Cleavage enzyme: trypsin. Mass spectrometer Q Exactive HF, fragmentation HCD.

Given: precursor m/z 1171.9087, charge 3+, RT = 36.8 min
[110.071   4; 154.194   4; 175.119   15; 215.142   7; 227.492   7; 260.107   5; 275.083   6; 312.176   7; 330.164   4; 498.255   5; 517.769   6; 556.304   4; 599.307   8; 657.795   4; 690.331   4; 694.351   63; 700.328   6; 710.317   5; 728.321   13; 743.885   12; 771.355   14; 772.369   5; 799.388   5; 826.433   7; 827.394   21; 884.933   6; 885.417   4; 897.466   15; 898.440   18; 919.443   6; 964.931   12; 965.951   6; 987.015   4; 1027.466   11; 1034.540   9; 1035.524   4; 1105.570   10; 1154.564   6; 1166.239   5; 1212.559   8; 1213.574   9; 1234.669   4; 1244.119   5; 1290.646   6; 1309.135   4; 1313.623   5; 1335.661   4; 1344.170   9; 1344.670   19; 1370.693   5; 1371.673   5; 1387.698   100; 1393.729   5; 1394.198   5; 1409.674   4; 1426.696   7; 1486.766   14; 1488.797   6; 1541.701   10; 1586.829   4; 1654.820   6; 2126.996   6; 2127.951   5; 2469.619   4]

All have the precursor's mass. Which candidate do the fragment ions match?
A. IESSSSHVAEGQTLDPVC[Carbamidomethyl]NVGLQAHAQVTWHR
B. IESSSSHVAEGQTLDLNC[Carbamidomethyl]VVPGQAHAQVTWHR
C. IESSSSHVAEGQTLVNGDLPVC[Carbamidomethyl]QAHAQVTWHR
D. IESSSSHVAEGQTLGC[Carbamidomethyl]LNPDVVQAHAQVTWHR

B, sequence IESSSSHVAEGQTLDLNC[Carbamidomethyl]VVPGQAHAQVTWHR. Series b and y, matched ions: 23 for A, 32 for B, 20 for C and 20 for D.

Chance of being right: 99%
Peaks accounted for: 1387.698 [y(12)], 694.351 [y(12)++], 827.394 [b(8)], 1344.670 [y(24)++ 13C], 898.440 [b(9)], 897.466 [y(7)], 175.119 [y(1)], 771.355 [b(15)++], 1486.766 [y(13)], 728.321 [b(7)], 964.931 [b(18)++], 743.885 [y(13)++], 1027.466 [b(10)], 1541.701 [b(15)], 1105.570 [y(9)], 1034.540 [y(8)], 1344.170 [y(24)++], 599.307 [y(4)], 1212.559 [b(12)], 312.176 [y(2)], 215.142 [a(2)], 826.433 [y(6)], 1426.696 [b(14)], 884.933 [b(17)++], 700.328 [a(7)], 1290.646 [y(11)], 2126.996 [b(20)], 275.083 [int(NC[Carbamidomethyl])], 1654.820 [b(16)], 517.769 [y(8)++], 1166.239 [p-NH3+++], 710.317 [b(7)-H2O], 1370.693 [y(12)-NH3], 1244.119 [y(22)++], 1313.623 [b(13)], 498.255 [y(3)], 260.107 [int(C[Carbamidomethyl]V)], 1335.661 [y(24)-NH3++], 330.164 [b(3)], 1309.135 [b(25)++], 1035.524 [y(18)-H2O++], 987.015 [y(17)++], 110.071 [imm. H], 1409.674 [b(14)-NH3]